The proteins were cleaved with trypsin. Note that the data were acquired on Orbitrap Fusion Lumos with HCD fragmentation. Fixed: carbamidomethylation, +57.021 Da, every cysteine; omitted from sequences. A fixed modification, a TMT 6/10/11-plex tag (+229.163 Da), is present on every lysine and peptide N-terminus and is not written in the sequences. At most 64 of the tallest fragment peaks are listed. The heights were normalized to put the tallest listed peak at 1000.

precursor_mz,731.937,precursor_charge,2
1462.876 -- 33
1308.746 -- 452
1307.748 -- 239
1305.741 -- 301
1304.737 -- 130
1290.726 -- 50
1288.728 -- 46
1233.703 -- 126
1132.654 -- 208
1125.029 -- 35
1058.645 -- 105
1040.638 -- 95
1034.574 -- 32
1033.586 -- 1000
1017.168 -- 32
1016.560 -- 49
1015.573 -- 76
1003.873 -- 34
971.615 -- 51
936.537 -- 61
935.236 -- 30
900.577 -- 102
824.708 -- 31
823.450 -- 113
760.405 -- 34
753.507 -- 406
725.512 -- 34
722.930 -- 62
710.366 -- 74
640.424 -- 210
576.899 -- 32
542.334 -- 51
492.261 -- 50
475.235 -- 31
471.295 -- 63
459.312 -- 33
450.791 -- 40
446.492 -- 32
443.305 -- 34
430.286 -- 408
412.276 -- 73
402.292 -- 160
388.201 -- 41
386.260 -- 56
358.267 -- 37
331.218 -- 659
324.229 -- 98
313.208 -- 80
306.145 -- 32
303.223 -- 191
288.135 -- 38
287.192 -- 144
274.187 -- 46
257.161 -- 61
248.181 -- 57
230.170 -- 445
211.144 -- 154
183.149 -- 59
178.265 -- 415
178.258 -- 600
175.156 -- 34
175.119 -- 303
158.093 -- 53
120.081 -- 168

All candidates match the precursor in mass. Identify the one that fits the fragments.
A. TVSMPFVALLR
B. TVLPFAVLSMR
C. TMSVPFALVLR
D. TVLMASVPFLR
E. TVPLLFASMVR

Answer: E
b and y ions matched to peaks: 6 for A, 8 for B, 4 for C, 6 for D and 15 for E.

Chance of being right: 99%
Explained peaks: {"y9+": 1033.586, "b1+": 331.218, "intact tag": 230.170, "b2+": 430.286, "b5+": 753.507, "y1+": 175.119, "b4+": 640.424, "y10+": 1132.654, "a1+": 303.223, "imm(F)": 120.081, "a2+": 402.292, "internal-PL": 211.144, "y7+": 823.450, "b8+": 1058.645, "b6+": 900.577, "internal-PLL": 324.229, "b8-H2O+": 1040.638, "y9-H2O+": 1015.573, "y6+": 710.366, "b2-H2O+": 412.276, "internal-PLLF": 471.295, "parent-H2O++": 722.930, "y2-NH3+": 257.161, "y8+": 936.537, "internal-PL-CO": 183.149, "y1-NH3+": 158.093, "internal-PLLFA": 542.334, "b7+": 971.615, "y4+": 492.261, "y9-NH3+": 1016.560, "y2+": 274.187, "y3-NH3+": 388.201, "internal-FAS-H2O": 288.135, "a5+": 725.512, "parent+": 1462.876, "internal-FAS": 306.145, "y4-NH3+": 475.235}